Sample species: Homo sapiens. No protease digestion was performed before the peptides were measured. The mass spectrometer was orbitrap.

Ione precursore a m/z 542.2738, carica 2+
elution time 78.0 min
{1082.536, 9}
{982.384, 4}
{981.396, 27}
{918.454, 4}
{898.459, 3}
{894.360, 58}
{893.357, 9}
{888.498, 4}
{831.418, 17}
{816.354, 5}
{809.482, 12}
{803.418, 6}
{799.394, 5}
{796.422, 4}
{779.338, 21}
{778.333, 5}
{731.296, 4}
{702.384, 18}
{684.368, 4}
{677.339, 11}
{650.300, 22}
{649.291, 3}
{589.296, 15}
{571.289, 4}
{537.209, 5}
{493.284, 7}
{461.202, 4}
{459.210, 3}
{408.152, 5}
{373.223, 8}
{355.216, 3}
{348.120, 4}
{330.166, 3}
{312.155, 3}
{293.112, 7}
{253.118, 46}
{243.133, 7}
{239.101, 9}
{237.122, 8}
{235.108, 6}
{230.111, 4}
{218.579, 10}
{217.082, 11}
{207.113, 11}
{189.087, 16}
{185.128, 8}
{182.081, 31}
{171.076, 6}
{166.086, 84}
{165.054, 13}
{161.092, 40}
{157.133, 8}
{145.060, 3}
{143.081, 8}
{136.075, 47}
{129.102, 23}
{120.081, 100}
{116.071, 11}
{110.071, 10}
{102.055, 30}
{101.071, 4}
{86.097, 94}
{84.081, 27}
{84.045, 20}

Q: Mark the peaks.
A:
166.086 y1
253.118 y2
373.223 b3
589.296 b5
702.384 b6
831.418 b7
918.454 b8
235.108 y2-H2O
355.216 b3-H2O
571.289 b5-H2O
684.368 b6-H2O
312.155 internal-SEL-H2O
330.166 internal-SEL
348.120 internal-MSE
461.202 internal-LMSE
84.045 E-H2O immonium
84.081 K-NH3 immonium
86.097 L/I immonium
102.055 E immonium
120.081 F immonium

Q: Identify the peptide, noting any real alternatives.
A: KLMSELESF
Assignment confidence: very strong
Next best: nothing close

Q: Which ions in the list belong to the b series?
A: b3, b5, b6, b7 and b8.